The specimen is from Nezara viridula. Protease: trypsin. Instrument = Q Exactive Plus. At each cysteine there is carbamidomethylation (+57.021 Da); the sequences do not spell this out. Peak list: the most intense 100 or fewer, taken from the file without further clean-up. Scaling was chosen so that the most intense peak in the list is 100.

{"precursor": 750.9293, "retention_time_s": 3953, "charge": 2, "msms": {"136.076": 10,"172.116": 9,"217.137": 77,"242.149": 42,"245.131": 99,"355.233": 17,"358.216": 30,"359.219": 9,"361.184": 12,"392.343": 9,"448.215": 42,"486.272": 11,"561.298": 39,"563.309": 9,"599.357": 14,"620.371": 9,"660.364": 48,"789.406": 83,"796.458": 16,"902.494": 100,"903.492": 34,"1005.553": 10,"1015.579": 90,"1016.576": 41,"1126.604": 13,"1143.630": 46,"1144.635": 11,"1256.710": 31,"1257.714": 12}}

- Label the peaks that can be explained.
  902.494  y8
245.131  b2
1015.579  y9
789.406  y7
217.137  a2
660.364  y6
1143.630  y10
242.149  internal LQ
448.215  y4
1016.576  y9+i
561.298  y5
903.492  y8+i
1256.710  y11
358.216  b3
355.233  internal LLQ
599.357  b5
1126.604  y10-NH3
361.184  y3
1257.714  y11+i
1144.635  y10+i
486.272  b4
359.219  b3+i
563.309  y10-H2O(2+)

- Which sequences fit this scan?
  1) MLLQLLEVLSGER: very strong